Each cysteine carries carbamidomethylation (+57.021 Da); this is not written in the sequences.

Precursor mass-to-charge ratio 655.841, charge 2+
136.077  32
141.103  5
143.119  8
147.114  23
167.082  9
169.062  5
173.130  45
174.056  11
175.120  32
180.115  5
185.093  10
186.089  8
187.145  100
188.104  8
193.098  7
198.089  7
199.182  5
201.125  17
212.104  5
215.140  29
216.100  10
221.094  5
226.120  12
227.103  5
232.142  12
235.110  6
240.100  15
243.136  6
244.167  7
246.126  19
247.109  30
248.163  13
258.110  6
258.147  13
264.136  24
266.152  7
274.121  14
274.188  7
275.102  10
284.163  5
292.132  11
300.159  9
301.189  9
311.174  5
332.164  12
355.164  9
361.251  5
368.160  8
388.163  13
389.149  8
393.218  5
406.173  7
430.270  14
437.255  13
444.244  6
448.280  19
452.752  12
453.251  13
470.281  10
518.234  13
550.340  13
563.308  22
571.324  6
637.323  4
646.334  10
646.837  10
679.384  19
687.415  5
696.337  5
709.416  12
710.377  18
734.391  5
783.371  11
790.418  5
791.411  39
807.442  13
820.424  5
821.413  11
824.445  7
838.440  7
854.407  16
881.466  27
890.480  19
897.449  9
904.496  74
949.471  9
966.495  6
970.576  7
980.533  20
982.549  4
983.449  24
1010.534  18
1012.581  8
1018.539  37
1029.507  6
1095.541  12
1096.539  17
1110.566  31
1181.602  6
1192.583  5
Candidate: TVGYVGYTPPTR - confident
Elemental formula: C60H91N15O18 | Share of listed intensity explained: 20% | Bonds covered: 8 of 11 | Measured neutral mass: 1309.667 Da | Specificity: one end was not made by the enzyme | Order not fixed by the main ion series: T1-V2, P9-T11
Peak labels: imm(Y) 136.08; a2 173.13; y1 175.12; b2 201.13; b3 258.15; y4-NH3 453.25; y4 470.28; y5 571.32; prec-H2O²⁺ 646.84; y6 734.39; y7 791.41; y8 890.48; y10 1110.57
Probably co-isolated: QYNPQEIYVR [z=2] - y2 274.19; b2 292.13; b3 406.17; y3 437.26; y4 550.34; y5 679.38; y6 807.44; y7 904.50; y8 1018.54; y9 1181.60

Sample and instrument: The origin of the sample is Bombyx mori. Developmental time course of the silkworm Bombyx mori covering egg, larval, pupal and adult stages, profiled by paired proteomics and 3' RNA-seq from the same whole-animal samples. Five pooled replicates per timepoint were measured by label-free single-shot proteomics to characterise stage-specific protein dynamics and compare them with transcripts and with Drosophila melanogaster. Recorded for this sample: material: whole animal; time: egg, freshly laid (white); stage: egg. Protein cleavage by trypsin. Instrument and fragmentation method: Orbitrap Exploris 480, HCD.